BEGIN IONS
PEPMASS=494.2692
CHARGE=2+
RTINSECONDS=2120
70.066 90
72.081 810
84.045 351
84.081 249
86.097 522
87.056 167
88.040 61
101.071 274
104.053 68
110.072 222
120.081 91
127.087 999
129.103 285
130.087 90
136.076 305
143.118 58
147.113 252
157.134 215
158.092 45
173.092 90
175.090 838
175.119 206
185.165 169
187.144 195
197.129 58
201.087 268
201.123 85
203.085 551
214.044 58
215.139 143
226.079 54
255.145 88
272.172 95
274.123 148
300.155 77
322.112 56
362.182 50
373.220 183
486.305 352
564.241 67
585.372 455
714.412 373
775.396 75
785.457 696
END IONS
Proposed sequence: AMAEVLTPR
Conf.: 99%
Precursor error: +2.0 ppm | Intensity explained: 63% | Bond coverage: 7 of 8 | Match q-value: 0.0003 | Precursor neutral mass: 986.524 Da | Order not fixed by the main ion series: A1-M2
Fragment annotation: 175.119 (y1), 272.172 (y2), 373.220 (y3), 486.305 (y4), 585.372 (y5), 714.412 (y6), 785.457 (y7), 203.085 (b2), 274.123 (b3), 158.092 (y1-NH3), 255.145 (y2-NH3), 175.090 (a2), 173.092 (internal AE-CO), 187.144 (internal LT-CO), 197.129 (internal LT-H2O), 201.087 (internal AE), 215.139 (internal LT), 300.155 (internal AEV), 70.066 (immonium P), 72.081 (immonium V), 84.045 (immonium E-H2O), 86.097 (immonium L/I), 104.053 (immonium M)

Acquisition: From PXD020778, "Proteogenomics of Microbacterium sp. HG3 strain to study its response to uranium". In terms of species, the sample is from Microbacterium sp. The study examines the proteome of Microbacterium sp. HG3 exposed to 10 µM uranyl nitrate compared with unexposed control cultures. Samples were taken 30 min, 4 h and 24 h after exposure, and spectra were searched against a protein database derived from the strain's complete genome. Sample details: strain: HG3. Enzymatic digestion was performed using trypsin. Acquisition instrument: Q Exactive HF.